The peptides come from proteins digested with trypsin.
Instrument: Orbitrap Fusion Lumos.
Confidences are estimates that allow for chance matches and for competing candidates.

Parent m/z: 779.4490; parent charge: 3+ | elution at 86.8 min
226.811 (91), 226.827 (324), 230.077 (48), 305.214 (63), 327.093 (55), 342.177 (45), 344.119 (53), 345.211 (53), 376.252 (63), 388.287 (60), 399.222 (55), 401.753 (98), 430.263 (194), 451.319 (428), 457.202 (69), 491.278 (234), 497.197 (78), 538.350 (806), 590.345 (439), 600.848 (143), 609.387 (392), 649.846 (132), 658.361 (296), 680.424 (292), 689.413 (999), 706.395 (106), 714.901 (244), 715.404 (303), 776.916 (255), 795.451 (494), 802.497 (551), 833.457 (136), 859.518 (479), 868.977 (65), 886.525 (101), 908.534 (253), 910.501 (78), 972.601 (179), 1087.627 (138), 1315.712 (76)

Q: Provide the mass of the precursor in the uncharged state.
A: Neutral mass: 2335.325 Da; formula: (m/z − 1.00728) × 3.

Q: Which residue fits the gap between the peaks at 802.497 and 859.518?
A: Gap: 57.021 | Match: glycine (G) | Residue mass: 57.021

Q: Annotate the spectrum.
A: 230.077 [internal DN]; 305.214 [whole tag]; 342.177 [internal NNL]; 344.119 [internal DNN]; 376.252 [b1]; 399.222 [internal LGLD]; 451.319 [y1]; 457.202 [internal LDNN]; 491.278 [b2]; 538.350 [y2]; 590.345 [b3]; 609.387 [y3]; 680.424 [y4]; 689.413 [b4]; 795.451 [y5]; 802.497 [b5]; 859.518 [b6]; 908.534 [y6]; 972.601 [b7]; 1087.627 [b8]; 1315.712 [b10]

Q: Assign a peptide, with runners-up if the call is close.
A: (tmtpro)-ADVVLGLDNNLLDAASK(tmtpro) 0.99

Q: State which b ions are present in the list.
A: b1, b2, b3, b4, b5, b6, b7, b8 and b10.